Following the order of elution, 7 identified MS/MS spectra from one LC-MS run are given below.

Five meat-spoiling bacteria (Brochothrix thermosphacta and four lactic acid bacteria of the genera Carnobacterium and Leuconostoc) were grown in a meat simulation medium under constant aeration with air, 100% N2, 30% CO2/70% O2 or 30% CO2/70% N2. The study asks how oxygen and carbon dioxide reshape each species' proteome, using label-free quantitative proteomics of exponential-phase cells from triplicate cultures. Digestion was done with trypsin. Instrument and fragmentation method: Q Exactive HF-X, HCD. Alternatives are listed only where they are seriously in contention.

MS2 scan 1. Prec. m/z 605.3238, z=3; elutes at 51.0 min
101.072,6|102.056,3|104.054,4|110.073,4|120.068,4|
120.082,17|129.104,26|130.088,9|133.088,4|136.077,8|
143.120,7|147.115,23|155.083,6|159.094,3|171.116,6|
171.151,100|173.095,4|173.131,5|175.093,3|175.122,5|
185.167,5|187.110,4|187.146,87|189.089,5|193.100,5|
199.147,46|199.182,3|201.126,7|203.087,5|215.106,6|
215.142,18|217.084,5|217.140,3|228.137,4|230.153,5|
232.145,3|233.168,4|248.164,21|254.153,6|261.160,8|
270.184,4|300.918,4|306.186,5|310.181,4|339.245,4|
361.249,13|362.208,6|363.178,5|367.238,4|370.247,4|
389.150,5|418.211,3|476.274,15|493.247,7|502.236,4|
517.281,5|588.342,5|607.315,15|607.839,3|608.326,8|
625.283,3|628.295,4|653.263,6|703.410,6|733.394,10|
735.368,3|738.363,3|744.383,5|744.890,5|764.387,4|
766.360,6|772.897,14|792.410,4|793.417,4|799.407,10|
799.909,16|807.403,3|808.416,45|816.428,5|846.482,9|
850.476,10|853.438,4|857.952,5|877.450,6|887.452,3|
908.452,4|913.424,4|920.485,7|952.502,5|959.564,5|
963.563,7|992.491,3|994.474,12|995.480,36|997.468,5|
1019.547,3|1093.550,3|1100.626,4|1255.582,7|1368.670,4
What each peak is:
147.12  y1+ +K
248.16  y2+ +T
361.25  y3+ +L
476.27  y4+ +D
703.41  y6+ +NL
850.48  y7+ +F
963.56  y8+ +L
1100.63  y9+ +H
607.84  y10++ +N
744.38  y13++ +GTD
772.90  y14++ +G
808.42  y15++ +A
857.95  y16++ +V
199.15  b2+ +VV
270.18  b3+ +A
129.10  y1-H2O+
130.09  y1-NH3+
230.15  y2-H2O+
764.39  y14-NH3++
799.41  y15-H2O++
799.91  y15-NH3++
1093.55  b11-H2O+
171.15  a2+
143.12  internal VA-CO
171.12  internal VA
187.15  internal LT-CO
189.09  internal TD-CO
215.14  internal LT
217.08  internal TD
228.14  internal NL
110.07  immonium H
120.08  immonium F
744.89  y13++ M+1
Call: VVAGGTDNHLFNLDLTK - 90%

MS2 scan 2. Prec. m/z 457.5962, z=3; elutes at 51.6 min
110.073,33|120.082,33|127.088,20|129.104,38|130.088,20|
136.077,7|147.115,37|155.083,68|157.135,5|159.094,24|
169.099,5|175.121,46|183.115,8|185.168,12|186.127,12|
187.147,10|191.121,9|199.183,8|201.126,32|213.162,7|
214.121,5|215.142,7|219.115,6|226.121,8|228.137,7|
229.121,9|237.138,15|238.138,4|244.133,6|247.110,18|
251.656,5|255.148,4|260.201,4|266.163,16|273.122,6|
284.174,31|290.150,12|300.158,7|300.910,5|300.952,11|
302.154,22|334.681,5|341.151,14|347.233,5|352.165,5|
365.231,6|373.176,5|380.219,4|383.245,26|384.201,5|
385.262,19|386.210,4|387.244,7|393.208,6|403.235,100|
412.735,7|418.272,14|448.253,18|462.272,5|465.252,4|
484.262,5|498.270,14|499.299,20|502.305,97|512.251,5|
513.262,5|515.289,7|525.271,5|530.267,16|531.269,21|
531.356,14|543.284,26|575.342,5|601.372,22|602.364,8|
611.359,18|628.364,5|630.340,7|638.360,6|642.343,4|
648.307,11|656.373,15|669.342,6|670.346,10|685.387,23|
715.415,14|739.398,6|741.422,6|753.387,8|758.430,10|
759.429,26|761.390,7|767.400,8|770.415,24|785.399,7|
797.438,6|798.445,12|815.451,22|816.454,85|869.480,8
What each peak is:
175.12  y1+ +R
290.15  y2+ +D
403.24  y3+ +I
502.31  y4+ +V
251.66  y4++
601.37  y5+ +V
715.42  y6+ +N
244.13  b2+ +DK
373.18  b3+ +E
543.28  b5+ +GL
656.37  b6+ +L
770.42  b7+ +N
869.48  b8+ +V
273.12  y2-NH3+
386.21  y3-NH3+
226.12  b2-H2O+
525.27  b5-H2O+
638.36  b6-H2O+
753.39  b7-NH3+
515.29  a5+
300.16  internal EGL
Call: DKEGLLNVVIDR - 90%

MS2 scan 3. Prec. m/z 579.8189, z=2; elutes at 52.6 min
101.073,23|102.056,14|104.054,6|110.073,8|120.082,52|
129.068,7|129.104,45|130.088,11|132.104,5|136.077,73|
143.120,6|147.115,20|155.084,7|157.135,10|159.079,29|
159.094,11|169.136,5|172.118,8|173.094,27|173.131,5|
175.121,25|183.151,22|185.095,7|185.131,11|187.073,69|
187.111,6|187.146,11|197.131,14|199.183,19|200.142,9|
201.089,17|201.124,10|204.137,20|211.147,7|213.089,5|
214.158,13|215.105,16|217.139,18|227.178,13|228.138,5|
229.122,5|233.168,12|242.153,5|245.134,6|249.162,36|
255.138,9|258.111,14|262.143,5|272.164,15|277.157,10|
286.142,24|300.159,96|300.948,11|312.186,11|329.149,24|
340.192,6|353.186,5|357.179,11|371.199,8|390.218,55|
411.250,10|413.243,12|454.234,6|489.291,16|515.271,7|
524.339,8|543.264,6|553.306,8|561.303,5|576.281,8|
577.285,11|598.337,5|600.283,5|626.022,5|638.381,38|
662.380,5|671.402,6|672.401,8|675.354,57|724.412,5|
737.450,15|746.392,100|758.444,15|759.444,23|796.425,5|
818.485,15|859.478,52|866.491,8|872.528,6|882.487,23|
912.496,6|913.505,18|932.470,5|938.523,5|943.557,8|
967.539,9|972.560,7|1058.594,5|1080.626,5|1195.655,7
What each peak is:
147.12  y1+ +K
204.14  y2+ +G
390.22  y3+ +W
489.29  y4+ +V
675.35  y6+ +GE
746.39  y7+ +A
859.48  y8+ +L
972.56  y9+ +L
187.07  b2+ +DA
300.16  b3+ +L
413.24  b4+ +L
129.10  y1-H2O+
130.09  y1-NH3+
187.11  y2-NH3+
159.08  a2+
272.16  a3+
242.15  internal LAG
258.11  internal AGE
357.18  internal AGEV
371.20  internal LAGE
102.06  immonium E
159.09  immonium W
Call: DALLAGEVWGK - 99%
Likely interfering peptide: VDALSFIVHR, 2+, precursor 578.83. Ions: y1+ 175.12, b2+ 215.11, b3+ 286.14, y3+ 411.25, y4+ 524.34, y5+ 671.40, y6+ 758.44

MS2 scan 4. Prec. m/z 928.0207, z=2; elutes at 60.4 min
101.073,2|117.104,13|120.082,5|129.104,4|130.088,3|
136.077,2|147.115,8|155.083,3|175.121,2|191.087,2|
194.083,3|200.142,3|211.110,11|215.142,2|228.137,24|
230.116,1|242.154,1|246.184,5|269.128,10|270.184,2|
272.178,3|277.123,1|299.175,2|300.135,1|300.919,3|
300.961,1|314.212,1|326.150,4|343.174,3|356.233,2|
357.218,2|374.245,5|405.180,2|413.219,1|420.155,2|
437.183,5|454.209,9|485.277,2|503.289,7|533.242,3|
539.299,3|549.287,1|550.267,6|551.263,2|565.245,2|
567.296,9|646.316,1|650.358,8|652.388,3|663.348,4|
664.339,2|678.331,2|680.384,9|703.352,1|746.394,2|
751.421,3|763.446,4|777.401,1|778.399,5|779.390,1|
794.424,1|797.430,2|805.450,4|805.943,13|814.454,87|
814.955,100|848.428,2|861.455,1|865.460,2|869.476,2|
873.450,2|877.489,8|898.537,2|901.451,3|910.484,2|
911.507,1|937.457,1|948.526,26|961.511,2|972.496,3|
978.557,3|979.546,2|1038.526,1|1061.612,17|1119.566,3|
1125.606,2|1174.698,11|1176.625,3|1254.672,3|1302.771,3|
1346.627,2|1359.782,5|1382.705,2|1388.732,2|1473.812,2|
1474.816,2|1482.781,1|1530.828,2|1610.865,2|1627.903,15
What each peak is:
147.12  y1+ +K
246.18  y2+ +V
374.25  y3+ +Q
503.29  y4+ +E
650.36  y5+ +F
763.45  y6+ +L
877.49  y7+ +N
948.53  y8+ +A
1061.61  y9+ +I
1174.70  y10+ +L
1359.78  y12+ +GQ
1473.81  y13+ +N
1627.90  y15+ +PG
814.45  y15++
228.14  b2+ +VQ
794.42  b8+
978.56  b10+ +IA
129.10  y1-H2O+
130.09  y1-NH3+
356.23  y3-H2O+
357.22  y3-NH3+
485.28  y4-H2O+
1610.87  y15-NH3+
805.45  y15-H2O++
805.94  y15-NH3++
869.48  y16-H2O++
211.11  b2-NH3+
777.40  b8-NH3+
200.14  a2+
155.08  internal PG
242.15  internal QL
269.13  internal PGN
277.12  internal FE
299.18  internal GQL
300.14  internal NGQ
326.15  internal PGNG
405.18  internal FEQ
413.22  internal NGQL
454.21  internal PGNGQ
567.30  internal PGNGQL
101.07  immonium Q
120.08  immonium F
814.96  y15++ M+1
1474.82  y13+ M+1
Call: VQPGNGQLIANLFEQVK - 99%

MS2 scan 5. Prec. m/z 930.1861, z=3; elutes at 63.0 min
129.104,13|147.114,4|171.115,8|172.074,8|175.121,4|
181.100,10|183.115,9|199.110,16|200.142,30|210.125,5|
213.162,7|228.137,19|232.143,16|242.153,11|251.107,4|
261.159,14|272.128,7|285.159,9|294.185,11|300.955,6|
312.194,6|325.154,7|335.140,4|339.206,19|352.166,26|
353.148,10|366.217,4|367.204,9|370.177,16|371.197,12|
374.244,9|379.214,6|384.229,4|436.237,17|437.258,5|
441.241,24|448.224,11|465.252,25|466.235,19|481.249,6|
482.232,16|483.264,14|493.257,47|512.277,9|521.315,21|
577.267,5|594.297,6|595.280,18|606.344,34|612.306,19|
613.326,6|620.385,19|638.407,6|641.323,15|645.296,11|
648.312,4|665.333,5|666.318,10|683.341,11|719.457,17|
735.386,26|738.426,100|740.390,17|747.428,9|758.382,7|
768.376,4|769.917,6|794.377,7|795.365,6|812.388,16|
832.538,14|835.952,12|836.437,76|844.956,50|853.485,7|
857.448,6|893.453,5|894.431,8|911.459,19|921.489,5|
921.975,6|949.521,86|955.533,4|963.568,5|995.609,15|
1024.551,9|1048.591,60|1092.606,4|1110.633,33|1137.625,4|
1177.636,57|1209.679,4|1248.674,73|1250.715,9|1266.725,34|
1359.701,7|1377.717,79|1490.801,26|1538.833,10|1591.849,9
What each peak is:
147.11  y1+ +K
963.57  y9+
1092.61  y10+ +E
1538.83  y14+
769.92  y14++
1209.68  y22++
242.15  b2+ +IQ
371.20  b3+ +E
613.33  b5+ +IE
1024.55  b9+
1137.63  b10+ +I
1250.72  b11+ +I
129.10  y1-H2O+
Call: IQEIEPADKIIPTTFEFTDIAGIVK - 90%
Likely interfering peptide: GNPTLEAEVITELGGFGR, 2+, precursor 930.49. Ions: b2+ 172.07, y1+ 175.12, y2+ 232.14, b4+ 370.18, y3+ 379.21, y4+ 436.24, b5+ 483.26, y5+ 493.26, y6+ 606.34, b6+ 612.31, b7+ 683.34, y7+ 735.39, b8+ 812.39, y8+ 836.44, b9+ 911.46, y9+ 949.52, y10+ 1048.59, y11+ 1177.64, y12+ 1248.67, y13+ 1377.72, y14+ 1490.80, y15+ 1591.85

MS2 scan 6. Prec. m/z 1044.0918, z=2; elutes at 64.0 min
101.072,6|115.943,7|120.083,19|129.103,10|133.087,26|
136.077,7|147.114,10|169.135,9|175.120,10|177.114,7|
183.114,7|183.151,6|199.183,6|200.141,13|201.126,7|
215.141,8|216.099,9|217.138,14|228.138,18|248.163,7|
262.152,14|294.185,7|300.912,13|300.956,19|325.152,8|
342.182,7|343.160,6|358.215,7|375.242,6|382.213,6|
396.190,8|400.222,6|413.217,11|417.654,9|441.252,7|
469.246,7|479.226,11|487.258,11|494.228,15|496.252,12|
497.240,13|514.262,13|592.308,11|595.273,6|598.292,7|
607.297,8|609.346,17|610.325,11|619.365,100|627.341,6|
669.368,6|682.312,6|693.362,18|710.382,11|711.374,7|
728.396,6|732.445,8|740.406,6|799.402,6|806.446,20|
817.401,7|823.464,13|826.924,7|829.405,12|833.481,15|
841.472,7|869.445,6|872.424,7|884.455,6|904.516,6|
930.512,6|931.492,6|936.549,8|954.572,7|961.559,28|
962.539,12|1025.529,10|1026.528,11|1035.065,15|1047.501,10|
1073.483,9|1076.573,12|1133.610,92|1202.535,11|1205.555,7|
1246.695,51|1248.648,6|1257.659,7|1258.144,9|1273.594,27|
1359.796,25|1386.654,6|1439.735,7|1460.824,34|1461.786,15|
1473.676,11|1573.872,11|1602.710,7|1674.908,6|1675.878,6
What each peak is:
175.12  y1+ +R
262.15  y2+ +S
375.24  y3+ +I
619.37  y5+ +PF
732.45  y6+ +I
833.48  y7+ +T
904.52  y8+ +A
961.56  y9+ +G
1076.57  y10+ +D
1133.61  y11+ +G
1246.70  y12+ +L
1359.80  y13+ +L
1460.82  y14+ +T
1573.87  y15+ +L
930.51  y18++ +NAT
228.14  b2+ +QV
342.18  b3+ +N
413.22  b4+ +A
514.26  b5+ +T
627.34  b6+ +L
728.40  b7+ +T
841.47  b8+ +L
954.57  b9+ +L
358.22  y3-NH3+
325.15  b3-NH3+
396.19  b4-NH3+
496.25  b5-H2O+
497.24  b5-NH3+
609.35  b6-H2O+
610.33  b6-NH3+
710.38  b7-H2O+
711.37  b7-NH3+
823.46  b8-H2O+
936.55  b9-H2O+
101.07  a1+
200.14  a2+
1035.07  parent-H2O++
183.11  internal IS-H2O
201.13  internal IS
215.14  internal TL
400.22  internal NATL
120.08  immonium F
Call: QVNATLTLLGDGATIPFISR - 99%

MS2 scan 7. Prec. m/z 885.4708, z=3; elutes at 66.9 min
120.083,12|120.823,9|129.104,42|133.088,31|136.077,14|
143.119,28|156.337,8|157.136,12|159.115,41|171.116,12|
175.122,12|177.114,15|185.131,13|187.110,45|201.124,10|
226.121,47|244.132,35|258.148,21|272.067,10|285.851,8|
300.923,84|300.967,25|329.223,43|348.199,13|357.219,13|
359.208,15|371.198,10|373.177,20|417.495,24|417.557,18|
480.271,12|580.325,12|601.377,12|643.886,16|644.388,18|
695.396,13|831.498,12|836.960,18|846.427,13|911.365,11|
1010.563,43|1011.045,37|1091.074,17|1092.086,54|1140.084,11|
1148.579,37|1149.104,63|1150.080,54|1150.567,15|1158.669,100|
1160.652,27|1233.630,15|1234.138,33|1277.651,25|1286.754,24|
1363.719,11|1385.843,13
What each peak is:
175.12  y1+ +R
601.38  y5+
1158.67  y10+
1286.75  y11+ +K
643.89  y11++
1385.84  y12+ +V
831.50  y14++ +YL
1010.56  y18++
1092.09  y19++ +Y
187.11  b2+ +VS
244.13  b3+ +G
357.22  b4+ +L
1148.58  b21++
226.12  b3-H2O+
1140.08  b21-NH3++
159.12  a2+
329.22  a4+
258.15  internal SGL
373.18  internal SGLD
120.08  immonium F
136.08  immonium Y
644.39  y11++ M+1
Call: VSGLDYGADDYLVKPFAIEELLAR - 90%